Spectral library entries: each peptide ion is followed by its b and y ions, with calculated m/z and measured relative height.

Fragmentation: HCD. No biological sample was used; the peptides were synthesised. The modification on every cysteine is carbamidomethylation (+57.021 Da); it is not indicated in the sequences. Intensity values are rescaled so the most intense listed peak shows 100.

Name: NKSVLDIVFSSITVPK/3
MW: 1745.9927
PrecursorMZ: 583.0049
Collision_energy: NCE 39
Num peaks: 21
147.113 13 y1
243.145 17 b2
244.166 100 y2
329.182 4 b6++
330.177 9 b3
343.234 10 y3
366.219 2 y7++
385.724 2 b7++
429.246 12 b4
444.282 13 y4
542.330 11 b5
557.366 7 y5
644.398 17 y6
657.357 70 b6
731.430 29 y7
752.424 6 b14++
770.441 46 b7
869.509 14 b8
878.498 24 y8
977.567 3 y9
1016.578 1 b9

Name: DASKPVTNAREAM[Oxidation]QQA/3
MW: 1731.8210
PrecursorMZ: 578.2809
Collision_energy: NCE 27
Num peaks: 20
187.071 13 b2
218.114 11 y2
274.103 3 b3
346.172 2 y3
350.187 2 b7++
402.198 4 b4
407.209 2 b8++
442.727 2 b9++
520.778 9 b10++
585.299 8 b11++
598.320 4 b6
620.818 36 b12++
666.322 3 y12++
694.335 100 b13++
699.367 2 b7
730.370 1 y13++
758.365 48 b14++
773.886 2 y14++
813.410 2 b8
822.394 7 b15++

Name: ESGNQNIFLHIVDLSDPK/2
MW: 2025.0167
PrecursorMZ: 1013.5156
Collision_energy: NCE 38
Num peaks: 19
147.113 18 y1
244.166 100 y2
359.193 3 y3
388.146 3 b4
446.225 3 y4
516.205 2 b5
559.309 7 y5
630.248 2 b6
674.336 6 y6
743.332 2 b7
773.404 7 y7
886.488 4 y8
890.400 3 b8
1003.484 2 b9
1023.547 8 y9
1136.631 4 y10
1140.543 6 b10
1253.627 2 b11
1283.699 4 y11

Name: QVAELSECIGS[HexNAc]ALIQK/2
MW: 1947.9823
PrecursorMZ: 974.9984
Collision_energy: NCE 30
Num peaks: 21
147.113 19 y1
228.134 100 b2
275.171 73 y2
299.171 54 b3
388.255 69 y3
428.214 78 b4
501.340 57 y4
541.298 39 b5
572.377 38 y5
628.330 11 b6
757.373 14 b7
862.488 6 y6
917.403 12 b8
919.509 12 y7
1030.487 8 b9
1032.594 4 y8
1087.509 7 b10
1192.624 9 y9
1321.667 3 y10
1408.699 15 y11
1521.783 2 y12

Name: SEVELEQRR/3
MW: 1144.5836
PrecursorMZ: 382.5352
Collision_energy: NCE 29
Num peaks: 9
175.119 8 y1
217.082 19 b2
230.143 10 y3++
294.664 3 y4++
351.206 20 y5++
415.728 31 y6++
459.279 2 y3
465.262 100 y7++
529.783 14 y8++

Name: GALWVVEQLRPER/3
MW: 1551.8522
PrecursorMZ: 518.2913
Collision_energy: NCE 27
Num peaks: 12
129.066 2 b2
175.119 2 y1
242.150 7 b3
399.733 2 y6++
401.214 1 y3
428.229 5 b4
464.254 6 y7++
513.788 38 y8++
527.298 2 b5
563.322 100 y9++
656.362 88 y10++
712.904 9 y11++

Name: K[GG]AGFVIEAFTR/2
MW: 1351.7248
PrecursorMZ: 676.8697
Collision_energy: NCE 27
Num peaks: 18
175.119 3 y1
276.167 4 y2
314.182 27 b2
371.204 8 b3
423.235 6 y3
494.272 11 y4
518.272 14 b4
617.341 17 b5
623.315 19 y5
730.425 8 b6
736.399 33 y6
835.467 35 y7
859.467 5 b7
930.504 4 b8
982.536 13 y8
1039.557 100 y9
1077.573 2 b9
1110.594 23 y10

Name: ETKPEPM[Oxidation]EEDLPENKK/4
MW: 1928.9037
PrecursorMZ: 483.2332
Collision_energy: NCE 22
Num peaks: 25
147.113 3 y1
195.129 2 y3++
231.098 2 b2
308.177 23 y5++
364.719 28 y6++
367.852 1 y9+++
389.251 3 y3
415.192 1 b7++
416.864 1 y10+++
422.232 10 y7++
449.215 100 y11+++
486.753 23 y8++
524.580 7 y13+++
551.275 74 y9++
567.278 82 y14+++
585.288 6 b5
600.961 3 y15+++
601.748 4 b10++
615.346 35 y5
624.792 45 y10++
673.319 25 y11++
682.341 1 b6
728.430 2 y6
786.367 3 y13++
843.457 2 y7